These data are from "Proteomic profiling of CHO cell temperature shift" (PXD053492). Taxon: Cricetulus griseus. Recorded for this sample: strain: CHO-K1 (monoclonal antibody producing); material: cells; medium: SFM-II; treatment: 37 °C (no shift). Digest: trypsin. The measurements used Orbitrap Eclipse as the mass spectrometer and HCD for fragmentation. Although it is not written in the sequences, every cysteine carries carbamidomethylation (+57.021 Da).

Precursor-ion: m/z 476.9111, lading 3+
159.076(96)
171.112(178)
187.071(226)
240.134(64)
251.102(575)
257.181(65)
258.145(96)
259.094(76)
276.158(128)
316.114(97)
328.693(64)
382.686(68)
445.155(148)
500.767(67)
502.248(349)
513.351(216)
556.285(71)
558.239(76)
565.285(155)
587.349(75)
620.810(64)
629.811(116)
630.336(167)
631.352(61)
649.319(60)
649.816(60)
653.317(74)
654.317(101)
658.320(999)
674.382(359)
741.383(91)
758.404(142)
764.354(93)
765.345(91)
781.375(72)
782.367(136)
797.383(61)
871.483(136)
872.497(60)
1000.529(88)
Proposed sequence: IGEEEIQKPEEK - 99%
Elemental formula: C61H101N15O24 | Calculated monoisotopic mass: 1427.7144 Da | Mass error: -2.0 ppm | Explained intensity: 65% | Backbone bonds with an ion: 9 of 11 | Taxon: Cricetulus griseus | Observed mass: 1427.711 Da | Residues whose order the peaks leave open: P9-E10, E11-K12
Fragment annotation:
int. GE-CO	159.076
b2	171.112
int. GE	187.071
y2-H2O	258.145
int. EE	259.094
y2	276.158
int. GEE	316.114
int. GEEE	445.155
y8^2	500.767
y4	502.248
y9-H2O^2	556.285
b5	558.239
y9^2	565.285
y10-H2O^2	620.810
y10^2	629.811
y5	630.336
y11-H2O^2	649.319
y11-H2O^2 M+1	649.816
b6-H2O	653.317
y11^2	658.320
y6-NH3	741.383
y6	758.404
b7-H2O	781.375
y7	871.483
y8	1000.529